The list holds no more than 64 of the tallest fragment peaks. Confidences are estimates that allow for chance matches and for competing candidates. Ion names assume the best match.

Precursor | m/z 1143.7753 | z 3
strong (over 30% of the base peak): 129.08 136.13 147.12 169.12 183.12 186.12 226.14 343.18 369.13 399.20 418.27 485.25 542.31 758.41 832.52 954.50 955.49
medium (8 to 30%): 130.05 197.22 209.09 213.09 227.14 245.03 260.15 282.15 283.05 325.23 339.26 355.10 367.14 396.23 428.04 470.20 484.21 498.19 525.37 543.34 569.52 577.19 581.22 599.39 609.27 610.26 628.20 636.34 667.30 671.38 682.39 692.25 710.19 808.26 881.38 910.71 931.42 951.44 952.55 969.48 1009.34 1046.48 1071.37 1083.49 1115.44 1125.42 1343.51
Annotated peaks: 129.08 is y1-H2O, 147.12 is y1, 186.12 is b2, 260.15 is y2, 418.27 is b4, 485.25 is y4, 525.37 is y5-NH3, 542.31 is y5, 543.34 is y5 M+1, 671.38 is y6, 758.41 is y7, 881.38 is y16-H3PO4++, 931.42 is b8, 954.50 is y9, 955.49 is y9 M+1, 1083.49 is y10, 1115.44 is b10-H3PO4, 1343.51 is b12-H3PO4
Hits:
1. GQMTEDIRS[Phospho]DVEEPDS[Phospho]S[Phospho]DDEPVSEGPQLK (confidence 0.60)
2. GQMT[Phospho]EDIRSDVEEPDS[Phospho]S[Phospho]DDEPVSEGPQLK (confidence 0.30)
Protein's organism: Mus musculus

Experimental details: Sampled organism(s): Mus musculus. Run on Orbitrap Fusion Lumos. Fragment m/z values are accurate only to about 0.5.